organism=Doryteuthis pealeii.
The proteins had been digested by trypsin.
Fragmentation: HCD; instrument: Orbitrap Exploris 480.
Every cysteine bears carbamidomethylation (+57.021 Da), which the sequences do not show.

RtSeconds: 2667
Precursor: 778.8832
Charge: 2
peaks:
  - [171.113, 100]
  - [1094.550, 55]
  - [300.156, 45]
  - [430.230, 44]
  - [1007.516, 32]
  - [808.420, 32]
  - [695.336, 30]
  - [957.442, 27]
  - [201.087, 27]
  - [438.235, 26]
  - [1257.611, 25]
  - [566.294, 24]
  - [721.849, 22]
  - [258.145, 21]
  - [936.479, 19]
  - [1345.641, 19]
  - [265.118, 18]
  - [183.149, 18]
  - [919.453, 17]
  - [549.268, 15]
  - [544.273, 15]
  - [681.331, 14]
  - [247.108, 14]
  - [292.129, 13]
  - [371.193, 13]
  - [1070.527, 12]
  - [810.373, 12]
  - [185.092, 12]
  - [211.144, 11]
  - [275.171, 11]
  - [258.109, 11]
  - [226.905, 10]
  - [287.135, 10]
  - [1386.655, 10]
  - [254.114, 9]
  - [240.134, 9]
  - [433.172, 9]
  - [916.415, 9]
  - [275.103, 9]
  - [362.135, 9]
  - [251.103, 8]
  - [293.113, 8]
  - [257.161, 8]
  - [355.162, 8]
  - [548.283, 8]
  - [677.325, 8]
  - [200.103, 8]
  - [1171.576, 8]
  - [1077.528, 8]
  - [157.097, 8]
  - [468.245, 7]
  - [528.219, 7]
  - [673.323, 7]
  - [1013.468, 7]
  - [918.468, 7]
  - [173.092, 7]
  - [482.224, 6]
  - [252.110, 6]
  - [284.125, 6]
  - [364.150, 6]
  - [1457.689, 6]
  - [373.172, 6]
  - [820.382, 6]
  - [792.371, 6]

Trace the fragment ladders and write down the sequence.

A neutral mass of 1555.752 Da follows from the precursor at m/z 778.8832 with charge 2+.

y series (read from the C-terminus; start 19.018, water plus a proton):
y2 275.171: +256.153 = possibly K + Q
y3 438.235: +163.064 = Y
y4 566.294: +128.059 = Q
y5 695.336: +129.042 = E
y6 808.420: +113.084 = L/I
y7 936.479: +128.059 = Q
y8 1007.516: +71.037 = A
y9 1094.550: +87.034 = S
y10 1257.611: +163.061 = Y
y11 1386.655: +129.044 = possibly E
y12 1457.689: +71.034 = A
Gap from the last y ion to MH+: 99.07 = V

The b ladder begins at 1.007 (a proton) and is read from the N-terminus:
b2 171.113: +170.106 = possibly A + V, or G + L/I
b3 300.156: +129.043 = possibly E

Putting the steps together: VA(129.043 Da)YSAQLEQY(256.153 Da). This is not a full sequence. Each L may be isoleucine.

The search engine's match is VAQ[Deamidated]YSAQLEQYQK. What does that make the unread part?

- Q[Deamidated]: calculated 129.043, observed 129.043
- QK: calculated 256.154, observed 256.153
The whole peptide comes to 1555.752 Da, against 1555.752 measured.

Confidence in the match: firm
Ion assignments: 275.171 y2+, 438.235 y3+, 566.294 y4+, 695.336 y5+, 808.420 y6+, 936.479 y7+, 1007.516 y8+, 1094.550 y9+, 1257.611 y10+, 1386.655 y11+, 1457.689 y12+, 171.113 b2+, 300.156 b3+, 257.161 y2-H2O+, 258.145 y2-NH3+, 548.283 y4-H2O+, 549.268 y4-NH3+, 677.325 y5-H2O+, 918.468 y7-H2O+, 919.453 y7-NH3+, 1077.528 y9-NH3+, 173.092 internal AQ[Deamidated]-CO, 200.103 internal AQ, 201.087 internal AQ[Deamidated], 251.103 internal YS, 258.109 internal EQ, 265.118 internal Q[Deamidated]Y-CO, 287.135 internal SAQ, 292.129 internal QY, 293.113 internal Q[Deamidated]Y, 364.150 internal AQ[Deamidated]Y, 371.193 internal QLE